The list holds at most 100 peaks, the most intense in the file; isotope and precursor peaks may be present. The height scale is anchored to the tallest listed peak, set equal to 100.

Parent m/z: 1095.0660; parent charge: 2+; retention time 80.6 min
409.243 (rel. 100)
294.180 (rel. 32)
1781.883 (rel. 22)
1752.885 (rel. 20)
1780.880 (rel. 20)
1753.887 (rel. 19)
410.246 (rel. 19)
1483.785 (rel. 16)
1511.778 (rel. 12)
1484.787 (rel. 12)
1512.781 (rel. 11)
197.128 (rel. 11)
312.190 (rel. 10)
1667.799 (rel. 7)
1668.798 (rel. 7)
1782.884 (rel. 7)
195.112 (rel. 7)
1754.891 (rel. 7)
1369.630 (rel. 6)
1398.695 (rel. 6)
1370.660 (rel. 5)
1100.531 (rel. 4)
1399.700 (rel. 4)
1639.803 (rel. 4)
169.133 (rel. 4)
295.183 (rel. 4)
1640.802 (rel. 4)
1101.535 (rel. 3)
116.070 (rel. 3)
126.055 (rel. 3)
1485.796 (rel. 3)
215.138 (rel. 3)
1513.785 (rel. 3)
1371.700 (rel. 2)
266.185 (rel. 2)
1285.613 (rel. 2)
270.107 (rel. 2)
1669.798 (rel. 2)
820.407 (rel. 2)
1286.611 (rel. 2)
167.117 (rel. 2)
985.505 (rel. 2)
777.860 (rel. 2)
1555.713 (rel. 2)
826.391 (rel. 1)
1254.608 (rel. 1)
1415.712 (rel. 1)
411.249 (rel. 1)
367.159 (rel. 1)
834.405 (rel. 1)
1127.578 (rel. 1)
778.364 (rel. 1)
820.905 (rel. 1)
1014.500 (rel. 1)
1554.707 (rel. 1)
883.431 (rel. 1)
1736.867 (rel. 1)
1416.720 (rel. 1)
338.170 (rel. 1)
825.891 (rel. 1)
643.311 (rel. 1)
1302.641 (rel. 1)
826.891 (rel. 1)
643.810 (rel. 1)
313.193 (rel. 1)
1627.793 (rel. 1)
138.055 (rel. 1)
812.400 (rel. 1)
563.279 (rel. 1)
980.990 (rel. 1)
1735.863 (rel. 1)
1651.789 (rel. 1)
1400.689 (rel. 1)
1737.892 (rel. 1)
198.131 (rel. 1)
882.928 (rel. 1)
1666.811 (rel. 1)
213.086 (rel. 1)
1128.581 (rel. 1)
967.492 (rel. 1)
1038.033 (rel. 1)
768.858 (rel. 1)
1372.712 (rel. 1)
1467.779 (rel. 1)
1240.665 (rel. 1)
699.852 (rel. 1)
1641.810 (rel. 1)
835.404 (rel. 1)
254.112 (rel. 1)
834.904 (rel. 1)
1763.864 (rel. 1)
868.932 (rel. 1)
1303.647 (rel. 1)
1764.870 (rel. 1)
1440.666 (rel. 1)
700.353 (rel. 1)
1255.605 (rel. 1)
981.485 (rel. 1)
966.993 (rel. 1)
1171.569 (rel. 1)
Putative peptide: GPDPSSPAFRIEDANLIPPVP
Estimated probability: 99%
Lower-ranked matches: nothing close
Mods: none; Monoisotopic mass: 2188.1164 Da; Precursor mass error: +0.5 ppm; Share of listed intensity explained: 72%; Bonds covered: 11 of 20; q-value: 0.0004; Organism: Homo sapiens; Order taken from the database: G1-D3, S5-E12
Identified fragments: y_4 (409.24) | y_3-H2O (294.18) | b_17 isotope (1781.88) | a_17 (1752.89) | b_17 (1780.88) | a_17 isotope (1753.89) | y_4 isotope (410.25) | y_2-H2O (197.13) | y_3 (312.19) | b_16 (1667.80) | b_16 isotope (1668.80) | b_17 2nd isotope (1782.88) | PP internal (195.11) | a_17 2nd isotope (1754.89) | b_13 (1369.63) | a_16 (1639.80) | y_3-H2O isotope (295.18) | a_16 isotope (1640.80) | y_1 (116.07) | y_2 (215.14) | b_3 (270.11) | b_16 2nd isotope (1669.80) | PP-CO internal (167.12) | b_15^2+ (777.86) | b_15 isotope (1555.71) | b_16-NH3^2+ isotope (826.39) | b_12 (1254.61) | y_4 2nd isotope (411.25) | b_4 (367.16) | b_16^2+ (834.41) | b_15^2+ isotope (778.36) | b_15 (1554.71) | b_16-NH3^2+ (825.89) | b_16-NH3^2+ 2nd isotope (826.89) | y_3 isotope (313.19) | y_2-H2O isotope (198.13) | PD internal (213.09) | b_15-H2O^2+ (768.86) | a_16 2nd isotope (1641.81) | b_16^2+ 2nd isotope (835.40) | b_16^2+ isotope (834.90) | b_17-NH3 (1763.86) | b_17-NH3 isotope (1764.87) | b_14 (1440.67) | b_12 isotope (1255.61)

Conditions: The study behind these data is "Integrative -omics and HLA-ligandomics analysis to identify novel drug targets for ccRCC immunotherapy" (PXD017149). Organism: Homo sapiens. No enzymatic digestion preceded the measurement of these peptides. MS/MS on LTQ Orbitrap, fragmentation by HCD.